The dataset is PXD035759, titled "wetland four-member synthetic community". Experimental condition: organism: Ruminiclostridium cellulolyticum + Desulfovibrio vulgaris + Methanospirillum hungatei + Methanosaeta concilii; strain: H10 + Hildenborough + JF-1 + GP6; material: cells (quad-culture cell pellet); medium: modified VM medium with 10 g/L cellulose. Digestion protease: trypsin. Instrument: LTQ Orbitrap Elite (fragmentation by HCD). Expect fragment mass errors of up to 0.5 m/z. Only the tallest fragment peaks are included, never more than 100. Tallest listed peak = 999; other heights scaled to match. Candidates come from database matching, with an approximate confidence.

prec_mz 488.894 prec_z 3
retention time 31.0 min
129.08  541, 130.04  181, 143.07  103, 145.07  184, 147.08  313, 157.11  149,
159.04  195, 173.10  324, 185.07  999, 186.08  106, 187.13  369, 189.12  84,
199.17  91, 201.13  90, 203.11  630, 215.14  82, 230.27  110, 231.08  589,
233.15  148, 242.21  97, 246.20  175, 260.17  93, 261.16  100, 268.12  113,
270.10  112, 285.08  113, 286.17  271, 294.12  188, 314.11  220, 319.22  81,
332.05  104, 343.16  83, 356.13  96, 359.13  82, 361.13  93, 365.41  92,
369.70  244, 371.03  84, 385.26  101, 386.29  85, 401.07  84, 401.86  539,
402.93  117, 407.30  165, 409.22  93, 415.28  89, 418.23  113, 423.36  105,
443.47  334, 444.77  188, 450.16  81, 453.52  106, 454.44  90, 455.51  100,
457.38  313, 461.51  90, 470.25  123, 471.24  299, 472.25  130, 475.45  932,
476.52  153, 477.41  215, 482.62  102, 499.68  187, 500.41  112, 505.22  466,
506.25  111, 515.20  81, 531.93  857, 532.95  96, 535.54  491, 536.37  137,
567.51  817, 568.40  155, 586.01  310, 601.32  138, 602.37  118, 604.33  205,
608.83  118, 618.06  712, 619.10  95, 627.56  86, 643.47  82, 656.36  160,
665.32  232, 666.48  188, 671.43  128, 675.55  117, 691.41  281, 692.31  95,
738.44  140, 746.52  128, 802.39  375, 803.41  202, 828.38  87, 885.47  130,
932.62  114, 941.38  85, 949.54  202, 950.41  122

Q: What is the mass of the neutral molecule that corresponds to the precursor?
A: 1463.660 Da = 3 × (m/z − 1.00728).

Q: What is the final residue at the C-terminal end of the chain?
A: Lysine (K)

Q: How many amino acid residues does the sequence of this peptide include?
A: 12 residues in total.

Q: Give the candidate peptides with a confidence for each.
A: DDTALFHEELM[Oxidation]K
Match probability: 99%

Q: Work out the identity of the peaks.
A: 475.45 (y7^2+); 531.93 (y8^2+); 567.51 (y9^2+); 618.06 (y10^2+); 203.11 (a2); 231.08 (b2); 129.08 (y1-18); 401.86 (y6^2+); 802.39 (y6); 147.08 (y1); 665.32 (y5); 314.11 (b3-18); 803.41 (y6 M+1); 949.54 (y7); 294.12 (y2); 407.30 (y3); 950.41 (y7 M+1); 675.55 (y11^2+)

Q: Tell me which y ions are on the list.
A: y1, y2, y3, y5, y6, y7, y8, y9, y10 and y11.

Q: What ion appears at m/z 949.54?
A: Peak m/z 949.54 -> y7: the last 7 residues (FHEELMK), charge 1+.

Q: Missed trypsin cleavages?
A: The peptide contains none.